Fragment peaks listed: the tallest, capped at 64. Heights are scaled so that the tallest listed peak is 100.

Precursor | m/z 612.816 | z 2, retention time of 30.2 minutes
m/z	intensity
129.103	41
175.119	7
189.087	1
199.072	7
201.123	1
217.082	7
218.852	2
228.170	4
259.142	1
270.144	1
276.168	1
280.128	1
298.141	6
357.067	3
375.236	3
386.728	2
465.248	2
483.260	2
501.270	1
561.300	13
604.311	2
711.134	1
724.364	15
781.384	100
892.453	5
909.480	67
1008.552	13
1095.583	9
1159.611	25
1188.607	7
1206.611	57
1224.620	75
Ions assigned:
175.12: y1 +R
276.17: y2 +T
375.24: y3 +V
561.30: y5 +GE
724.36: y6 +Y
781.38: y7 +G
909.48: y8 +K
1008.55: y9 +V
1095.58: y10 +S
217.08: b2 +ES
501.27: b5 +VKG
259.14: y2-NH3
892.45: y8-NH3
199.07: b2-H2O
298.14: b3-H2O
483.26: b5-H2O
189.09: a2
1224.62: parent
201.12: internal VT
228.17: internal VK
Candidates, best first:
- ESVKGYGEVTR: firm
Mods: none
Molecular formula: C52H85N15O19
Theoretical neutral mass: 1223.6146 Da
Explained intensity: 70%
Bonds covered: 9 of 10
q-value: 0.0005
Protein match: Mitochondrial import inner membrane translocase subunit Tim21 (TIMM21, Q9BVV7)
Order not fixed by the main ion series: G7-E8

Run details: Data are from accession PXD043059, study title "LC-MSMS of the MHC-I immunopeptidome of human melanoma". Organism: Homo sapiens. Experimental condition: extract: MHC class I immunoprecipitated peptides. Sample preparation did not include digestion with a protease. Analysis was carried out on orbitrap.